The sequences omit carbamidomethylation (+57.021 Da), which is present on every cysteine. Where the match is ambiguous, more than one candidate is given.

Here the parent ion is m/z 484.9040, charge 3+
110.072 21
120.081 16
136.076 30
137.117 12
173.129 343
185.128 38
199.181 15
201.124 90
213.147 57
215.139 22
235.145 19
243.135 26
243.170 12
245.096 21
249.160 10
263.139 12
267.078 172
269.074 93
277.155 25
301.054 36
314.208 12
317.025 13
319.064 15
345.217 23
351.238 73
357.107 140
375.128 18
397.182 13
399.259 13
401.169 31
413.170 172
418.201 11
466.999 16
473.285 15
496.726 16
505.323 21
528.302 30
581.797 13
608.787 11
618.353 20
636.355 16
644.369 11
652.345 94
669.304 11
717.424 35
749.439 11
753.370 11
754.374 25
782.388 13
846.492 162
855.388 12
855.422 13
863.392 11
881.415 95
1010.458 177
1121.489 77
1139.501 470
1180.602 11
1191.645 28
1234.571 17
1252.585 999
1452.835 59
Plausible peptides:
  SLIEEGGDWDR(+10)R(+10) (confident, 99%)
Mods: a heavy SILAC label on R11 and a heavy SILAC label on R12
Chemical formula: C48[13C]12H93N11[15N]8O22
Monoisotopic mass: 1451.6908 Da
Precursor error: -0.4 ppm
Intensity explained: 62%
Cleavages seen: 7 of 11
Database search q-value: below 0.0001
Source protein: 26S proteasome non-ATPase regulatory subunit 6 (PSMD6, Q15008)
Measured neutral mass: 1451.690 Da
Residues whose order the peaks leave open: S1-L2, G6-D8, W9-D10
Fragment matches: y10 1252.585; y9 1139.501; a2 173.129; y8 1010.458; y7 881.415; y4 652.345; b2 201.124; y9-H2O 1121.489; y2 351.238; y1 185.128; int. IE 243.135; int. IE-CO 215.139; y10-H2O 1234.571; y8-H2O^2 496.726; b3 314.208; y10^3 418.201

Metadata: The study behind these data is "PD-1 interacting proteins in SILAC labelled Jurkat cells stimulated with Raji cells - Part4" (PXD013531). The sample analysed here came from Homo sapiens. The study identifies proteins that interact with PD-1 in Jurkat T cells expressing Twin-Strep-tagged PD-1 after contact with SILAC heavy-labelled Raji B cells, expressing or lacking PD-L1, that present the superantigen SEE. Cells were analysed before stimulation and after 2 min of stimulation, in three independent replicates. Recorded for this sample: strain: Jurkat T cells with heavy-labelled Raji B cells; material: PD-1-OST affinity-purified complexes from cell lysate; extract: Strep-Tactin affinity purification. The protein sample was treated with trypsin for digestion. Instrument used: Orbitrap Fusion Lumos. Note that fragments of known charge are reported as if singly charged.